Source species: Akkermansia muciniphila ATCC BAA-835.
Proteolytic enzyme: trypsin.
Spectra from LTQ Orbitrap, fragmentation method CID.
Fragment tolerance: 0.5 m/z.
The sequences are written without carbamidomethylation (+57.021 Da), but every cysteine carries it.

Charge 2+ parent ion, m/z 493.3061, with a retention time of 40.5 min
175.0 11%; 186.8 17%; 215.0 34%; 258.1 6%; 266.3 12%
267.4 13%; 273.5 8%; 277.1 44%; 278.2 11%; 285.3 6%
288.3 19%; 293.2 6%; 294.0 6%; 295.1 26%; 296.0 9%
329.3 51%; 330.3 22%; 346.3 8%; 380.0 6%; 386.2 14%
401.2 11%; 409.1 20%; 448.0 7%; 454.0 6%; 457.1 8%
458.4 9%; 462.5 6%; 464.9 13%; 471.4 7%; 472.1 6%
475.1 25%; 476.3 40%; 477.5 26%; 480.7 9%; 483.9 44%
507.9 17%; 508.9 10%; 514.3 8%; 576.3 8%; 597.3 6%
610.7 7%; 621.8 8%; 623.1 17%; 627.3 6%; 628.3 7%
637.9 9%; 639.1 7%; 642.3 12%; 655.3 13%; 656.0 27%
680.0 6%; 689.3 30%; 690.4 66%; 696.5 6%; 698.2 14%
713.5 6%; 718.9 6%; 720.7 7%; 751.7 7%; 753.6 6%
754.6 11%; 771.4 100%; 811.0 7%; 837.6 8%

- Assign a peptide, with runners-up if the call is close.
  TLEQLLLR
ID confidence: very high
Other possibilities: none found

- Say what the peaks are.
  y1 175.0 | y2 288.3 | y3 401.2 | y4 514.3 | y5 642.3 | y6 771.4 | y6 2+ 386.2 | b2 215.0 | b4 472.1 | b6 698.2 | b4-H2O 454.0 | precursor-H2O 2+ 483.9

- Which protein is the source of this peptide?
  beta-N-acetylhexosaminidase (Amuc_1815, B2UN22), residues 154 to 161.

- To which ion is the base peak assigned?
  The m/z 771.4 peak is y6, meaning the last 6 residues (EQLLLR), charge 1+.

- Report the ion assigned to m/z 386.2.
  Identity of m/z 386.2: y6 2+ - the last 6 residues (EQLLLR), charge 2+.